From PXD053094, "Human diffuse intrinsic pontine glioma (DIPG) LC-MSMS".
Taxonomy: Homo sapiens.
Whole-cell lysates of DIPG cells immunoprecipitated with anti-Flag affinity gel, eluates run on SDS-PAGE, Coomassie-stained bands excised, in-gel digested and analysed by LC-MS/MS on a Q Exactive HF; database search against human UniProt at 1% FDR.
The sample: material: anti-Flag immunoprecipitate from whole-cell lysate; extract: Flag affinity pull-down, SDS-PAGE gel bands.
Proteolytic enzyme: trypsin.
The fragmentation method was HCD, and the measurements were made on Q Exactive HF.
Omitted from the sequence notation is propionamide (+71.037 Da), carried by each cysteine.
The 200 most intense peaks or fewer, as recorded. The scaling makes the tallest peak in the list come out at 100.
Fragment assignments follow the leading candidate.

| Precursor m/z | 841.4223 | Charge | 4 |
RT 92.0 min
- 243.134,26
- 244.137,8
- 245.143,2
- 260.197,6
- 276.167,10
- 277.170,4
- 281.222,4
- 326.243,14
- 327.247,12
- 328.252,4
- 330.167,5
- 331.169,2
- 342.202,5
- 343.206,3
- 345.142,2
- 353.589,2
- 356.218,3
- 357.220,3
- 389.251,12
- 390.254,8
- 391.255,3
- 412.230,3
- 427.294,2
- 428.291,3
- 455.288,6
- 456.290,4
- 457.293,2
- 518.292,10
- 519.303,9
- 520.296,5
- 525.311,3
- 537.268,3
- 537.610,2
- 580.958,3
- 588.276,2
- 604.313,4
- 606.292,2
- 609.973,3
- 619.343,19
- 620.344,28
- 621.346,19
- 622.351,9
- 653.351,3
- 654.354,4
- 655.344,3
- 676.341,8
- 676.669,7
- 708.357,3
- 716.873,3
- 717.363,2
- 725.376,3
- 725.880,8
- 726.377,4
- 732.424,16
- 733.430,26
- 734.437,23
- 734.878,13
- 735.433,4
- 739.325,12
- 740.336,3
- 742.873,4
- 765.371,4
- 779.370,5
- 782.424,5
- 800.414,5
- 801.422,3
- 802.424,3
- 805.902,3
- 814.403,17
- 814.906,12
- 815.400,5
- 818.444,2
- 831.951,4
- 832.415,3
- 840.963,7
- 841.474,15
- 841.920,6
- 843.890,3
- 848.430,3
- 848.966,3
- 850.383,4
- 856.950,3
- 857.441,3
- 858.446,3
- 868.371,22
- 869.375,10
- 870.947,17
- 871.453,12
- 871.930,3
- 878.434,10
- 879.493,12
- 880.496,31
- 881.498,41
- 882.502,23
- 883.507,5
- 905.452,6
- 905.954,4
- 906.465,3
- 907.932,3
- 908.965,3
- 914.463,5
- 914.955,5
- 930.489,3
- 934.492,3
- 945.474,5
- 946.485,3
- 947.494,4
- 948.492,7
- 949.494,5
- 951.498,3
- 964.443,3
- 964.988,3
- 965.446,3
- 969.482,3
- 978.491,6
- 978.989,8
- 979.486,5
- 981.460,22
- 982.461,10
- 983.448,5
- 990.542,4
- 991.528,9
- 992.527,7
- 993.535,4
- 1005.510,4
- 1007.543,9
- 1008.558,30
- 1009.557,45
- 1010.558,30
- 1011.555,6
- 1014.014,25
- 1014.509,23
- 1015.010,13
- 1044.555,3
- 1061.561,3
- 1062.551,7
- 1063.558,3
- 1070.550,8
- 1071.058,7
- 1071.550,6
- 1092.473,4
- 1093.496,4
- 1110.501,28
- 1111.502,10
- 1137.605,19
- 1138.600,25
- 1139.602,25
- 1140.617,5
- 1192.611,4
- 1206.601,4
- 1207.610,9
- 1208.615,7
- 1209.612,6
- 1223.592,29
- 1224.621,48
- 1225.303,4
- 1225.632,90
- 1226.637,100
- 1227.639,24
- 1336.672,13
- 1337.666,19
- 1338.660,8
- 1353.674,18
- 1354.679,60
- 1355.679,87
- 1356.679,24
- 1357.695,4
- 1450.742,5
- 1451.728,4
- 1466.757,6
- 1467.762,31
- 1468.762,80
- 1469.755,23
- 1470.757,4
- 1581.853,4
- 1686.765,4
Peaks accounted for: b12 isotope (1355.679) | b12 (1354.679) | y10 (1223.592) | y9 (1110.501) | b19(2+) (1014.014) | b12 2nd isotope (1356.679) | b19(2+) isotope (1014.509) | y8 (981.460) | y7 (868.371) | b12-17 (1337.666) | b15(2+) (814.403) | b16(2+) (870.947) | b19(2+) 2nd isotope (1015.010) | y11 (1336.672) | b15(2+) isotope (814.906) | y6 (739.325) | b16(2+) isotope (871.453) | y9 isotope (1111.502) | y7 isotope (869.375) | y8 isotope (982.461) | b18(2+) isotope (978.989) | b20(2+) (1070.550) | b19(3+) (676.341) | b12-17 isotope (1338.660) | b20(2+) isotope (1071.058) | b19(3+) isotope (676.669) | b18(2+) (978.491) | b17-18(2+) (905.452) | y2 (260.197) | b17(2+) (914.463) | b18(2+) 2nd isotope (979.486) | y9-18 (1092.473) | b19-17(2+) (1005.510) | b11(2+) (604.313) | b17-18(2+) isotope (905.954) | y3-18 (357.220) | b18-18(2+) (969.482) | b10-17 (1061.561) | y8-17 (964.443) | y8-17 isotope (965.446) | b17(3+) (609.973) | b15-17(2+) (805.902) | int LLE (356.218) | b16(3+) (580.958)
First choice: IVKPNGEKPDEFESGISQALLELEM[+31.9898]NSDLK 40%; or other 60%
Neutral mass: 3361.660 Da